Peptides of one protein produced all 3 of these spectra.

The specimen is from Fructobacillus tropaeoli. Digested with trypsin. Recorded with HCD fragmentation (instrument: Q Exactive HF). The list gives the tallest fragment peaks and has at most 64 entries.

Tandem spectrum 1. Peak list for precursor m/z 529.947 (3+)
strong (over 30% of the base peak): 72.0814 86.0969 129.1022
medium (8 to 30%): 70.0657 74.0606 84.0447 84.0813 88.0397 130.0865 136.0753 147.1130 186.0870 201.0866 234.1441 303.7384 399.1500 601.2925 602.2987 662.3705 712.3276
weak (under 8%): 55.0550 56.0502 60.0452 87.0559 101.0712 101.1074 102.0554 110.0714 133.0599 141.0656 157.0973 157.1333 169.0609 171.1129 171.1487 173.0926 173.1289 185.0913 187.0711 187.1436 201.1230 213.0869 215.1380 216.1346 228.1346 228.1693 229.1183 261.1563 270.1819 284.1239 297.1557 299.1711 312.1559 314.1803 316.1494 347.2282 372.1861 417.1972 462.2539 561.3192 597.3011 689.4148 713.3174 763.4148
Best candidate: KANPDADLTTVDISK
Probability: 99%
Labelled peaks: y1 (147.1130); y1++ (74.0606); y2 (234.1441); y3 (347.2282); y4 (462.2539); y5 (561.3192); y6 (662.3705); y7 (763.4148); b3 (314.1803); b6 (597.3011); b7 (712.3276); y1-H2O (129.1022); y1-NH3 (130.0865); y2-H2O (216.1346); b3-NH3 (297.1557); a1 (101.1074); int TV-CO (173.1289); int PD-CO (185.0913); int AN (186.0870); int DA (187.0711); int LT-CO (187.1436); int TV (201.1230); int PD (213.0869); int LT (215.1380); int DL (229.1183); int PDA (284.1239); int TVD (316.1494); int PDAD (399.1500); int TTVD (417.1972); immonium S (60.0452); immonium P (70.0657); immonium V (72.0814); immonium K-NH3 (84.0813); immonium L/I (86.0969); immonium N (87.0559); immonium D (88.0397)

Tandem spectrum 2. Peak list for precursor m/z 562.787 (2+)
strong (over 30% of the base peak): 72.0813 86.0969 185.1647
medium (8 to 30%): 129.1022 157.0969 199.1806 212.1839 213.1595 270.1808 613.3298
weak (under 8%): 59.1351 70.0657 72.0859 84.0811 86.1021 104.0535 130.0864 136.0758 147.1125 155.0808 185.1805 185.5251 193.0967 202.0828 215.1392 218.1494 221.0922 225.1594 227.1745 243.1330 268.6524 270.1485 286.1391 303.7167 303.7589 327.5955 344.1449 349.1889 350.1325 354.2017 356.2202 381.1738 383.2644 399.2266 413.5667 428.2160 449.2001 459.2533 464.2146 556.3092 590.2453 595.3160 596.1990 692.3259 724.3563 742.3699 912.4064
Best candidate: LVGYEVDMAK
Probability: 99%
Labelled peaks: y1 (147.1125); y2 (218.1494); y3 (349.1889); y4 (464.2146); y6 (692.3259); y8 (912.4064); b2 (213.1595); b3 (270.1808); y1-H2O (129.1022); y1-NH3 (130.0864); a2 (185.1647); int GY-CO (193.0967); int GY (221.0922); int EVD (344.1449); int GYE (350.1325); int VGYE (449.2001); immonium V (72.0813); immonium K-NH3 (84.0811); immonium L/I (86.0969); immonium M (104.0535); immonium Y (136.0758)
Likely also present: GVLLEGPPGTGK [z=2] - b2 (157.0969); b4 (383.2644); y5 (459.2533); y6 (556.3092); y7 (613.3298); y8 (742.3699)

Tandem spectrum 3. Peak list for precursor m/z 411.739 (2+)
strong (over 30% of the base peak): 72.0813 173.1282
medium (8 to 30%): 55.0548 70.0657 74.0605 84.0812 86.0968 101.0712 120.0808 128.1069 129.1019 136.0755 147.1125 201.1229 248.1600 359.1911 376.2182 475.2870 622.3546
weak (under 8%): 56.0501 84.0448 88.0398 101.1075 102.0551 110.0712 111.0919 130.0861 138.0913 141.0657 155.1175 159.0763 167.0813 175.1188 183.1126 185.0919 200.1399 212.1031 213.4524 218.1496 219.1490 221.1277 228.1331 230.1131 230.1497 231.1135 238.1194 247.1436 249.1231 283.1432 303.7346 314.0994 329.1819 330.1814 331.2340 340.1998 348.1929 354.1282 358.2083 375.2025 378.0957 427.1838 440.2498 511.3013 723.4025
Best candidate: VTFVQTK
Probability: 99%
Labelled peaks: y1 (147.1125); y2 (248.1600); y3 (376.2182); y4 (475.2870); y5 (622.3546); y6 (723.4025); b2 (201.1229); b3 (348.1929); y1-H2O (129.1019); y1-NH3 (130.0861); y2-H2O (230.1497); y3-H2O (358.2083); y3-NH3 (359.1911); b2-H2O (183.1126); b3-H2O (330.1814); a2 (173.1282); int VQ-CO (200.1399); int QT-H2O (212.1031); int FV-CO (219.1490); int TF-CO (221.1277); int VQ (228.1331); int QT (230.1131); int TF-H2O (231.1135); int FV (247.1436); int TF (249.1231); int VQT (329.1819); int FVQ (375.2025); immonium V (72.0813); immonium T (74.0605); immonium Q-NH3 (84.0448); immonium K-NH3 (84.0812); immonium Q (101.0712); immonium K (101.1075); immonium F (120.0808)

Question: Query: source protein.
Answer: Amino acid ABC transporter substrate-binding protein (FTRO_0041350, A0A3F3H1B6).

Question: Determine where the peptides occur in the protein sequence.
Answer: LVGYEVDMAK (59-68), VTFVQTK (78-84), KANPDADLTTVDISK (199-213).

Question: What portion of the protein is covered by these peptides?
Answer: Sequence coverage is 12% (32 of 263 residues).